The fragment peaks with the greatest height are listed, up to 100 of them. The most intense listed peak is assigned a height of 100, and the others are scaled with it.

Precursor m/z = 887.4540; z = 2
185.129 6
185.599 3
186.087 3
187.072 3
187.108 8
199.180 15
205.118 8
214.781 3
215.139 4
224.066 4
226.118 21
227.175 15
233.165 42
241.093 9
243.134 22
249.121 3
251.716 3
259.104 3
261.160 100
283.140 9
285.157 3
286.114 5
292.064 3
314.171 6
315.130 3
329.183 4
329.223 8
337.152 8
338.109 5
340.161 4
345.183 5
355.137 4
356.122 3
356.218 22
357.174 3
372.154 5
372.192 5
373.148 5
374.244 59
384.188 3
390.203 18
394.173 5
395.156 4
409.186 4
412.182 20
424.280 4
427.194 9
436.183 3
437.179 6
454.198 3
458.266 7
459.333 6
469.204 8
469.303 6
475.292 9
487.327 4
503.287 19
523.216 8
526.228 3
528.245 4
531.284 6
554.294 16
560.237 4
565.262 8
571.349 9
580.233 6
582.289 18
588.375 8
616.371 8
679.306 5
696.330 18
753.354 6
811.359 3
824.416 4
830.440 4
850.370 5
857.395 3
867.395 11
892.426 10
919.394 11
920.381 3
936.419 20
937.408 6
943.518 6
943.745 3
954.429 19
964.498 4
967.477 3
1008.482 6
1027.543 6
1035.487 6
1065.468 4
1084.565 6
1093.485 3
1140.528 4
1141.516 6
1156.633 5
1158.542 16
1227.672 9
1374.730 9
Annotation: 187.108 -> y2-H2O | 205.118 -> y2 | 233.165 -> a2 | 241.093 -> int(GNS-H2O) | 259.104 -> int(GNS) | 261.160 -> b2 | 283.140 -> int(PQG) | 285.157 -> int(GIN) | 286.114 -> int(NGN) | 315.130 -> int(QGE) | 356.218 -> int(LLE) | 357.174 -> int(GEGI) | 373.148 -> int(NGNS) | 374.244 -> b3 | 412.182 -> int(EPQG) | 459.333 -> a4 | 469.204 -> int(PQGEG) | 487.327 -> b4 | 503.287 -> int(FLLE) | 560.237 -> y6-NH3 | 582.289 -> int(PQGEGI) | 588.375 -> a5 | 616.371 -> b5 | 1027.543 -> b9 | 1084.565 -> b10 | 1140.528 -> y12-H2O | 1141.516 -> y12-NH3 | 1158.542 -> y12
Call: LFLLEPQGEGINGNSVS
P(correct): 90%
PTMs: none; Calculated mass: 1772.8945 Da; Bonds covered: 7 of 16; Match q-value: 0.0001; Source protein: Methionine--tRNA ligase (metG, P59077); Protein positions: 687-703; Species: Chlorobaculum tepidum; Neutral mass: 1772.893 Da; Order not fixed by the main ion series: L1-F2, P6-E9, I11-S15, V16-S17
Likely also present: M(+15.99)GPVFANVILADEINR [z=2] - 830.440 -> y7 | 943.518 -> y8 | 1156.633 -> y10 | 1227.672 -> y11 | 1374.730 -> y12

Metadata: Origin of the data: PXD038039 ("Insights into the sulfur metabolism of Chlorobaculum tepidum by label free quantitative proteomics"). Derived from Chlorobaculum tepidum TLS. Sample details: material: whole cell lysate; time: 20 hours post incubation. The protease used was trypsin. Fragmentation technique: HCD.